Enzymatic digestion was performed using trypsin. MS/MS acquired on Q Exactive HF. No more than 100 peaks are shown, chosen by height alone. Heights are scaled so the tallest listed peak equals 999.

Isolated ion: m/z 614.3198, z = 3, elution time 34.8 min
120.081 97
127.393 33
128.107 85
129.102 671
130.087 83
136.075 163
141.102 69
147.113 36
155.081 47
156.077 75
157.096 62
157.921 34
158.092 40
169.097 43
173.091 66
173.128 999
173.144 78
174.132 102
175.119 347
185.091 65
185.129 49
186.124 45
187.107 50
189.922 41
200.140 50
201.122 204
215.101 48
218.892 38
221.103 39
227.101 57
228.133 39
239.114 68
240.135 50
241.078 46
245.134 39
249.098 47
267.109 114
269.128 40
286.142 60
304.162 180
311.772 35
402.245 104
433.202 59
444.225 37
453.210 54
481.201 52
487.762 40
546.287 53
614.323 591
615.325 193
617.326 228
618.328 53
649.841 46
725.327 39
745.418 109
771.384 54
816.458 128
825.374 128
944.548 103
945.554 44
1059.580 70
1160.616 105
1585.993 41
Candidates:
1. SIVDEHTDKAKAIEER 99%
Modified residues: none
Formula: C77H129N23O29
Theoretical neutral mass: 1839.9327 Da
Matched intensity: 49%
Backbone bonds with an ion: 12 of 15
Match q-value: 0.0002
Order not shown by the fragments: S1-I2, D4-H6
Peak labels: 158.092 (y(1)-NH3), 173.128 (a(2)), 174.132 (a(2) 13C), 175.119 (y(1)), 185.129 (int(AI)), 187.107 (int(VD-CO)), 200.140 (int(KA)), 201.122 (b(2)), 215.101 (int(VD)), 221.103 (int(HT-H2O)), 239.114 (int(HT)), 249.098 (int(EH-H2O)), 267.109 (int(EH)), 304.162 (y(2)), 433.202 (y(3)), 481.201 (int(VDEH)), 546.287 (y(4)), 617.326 (y(5)), 618.328 (y(5) 13C), 745.418 (y(6)), 771.384 (y(13)++), 816.458 (y(7)), 944.548 (y(8)), 945.554 (y(8) 13C), 1059.580 (y(9)), 1160.616 (y(10))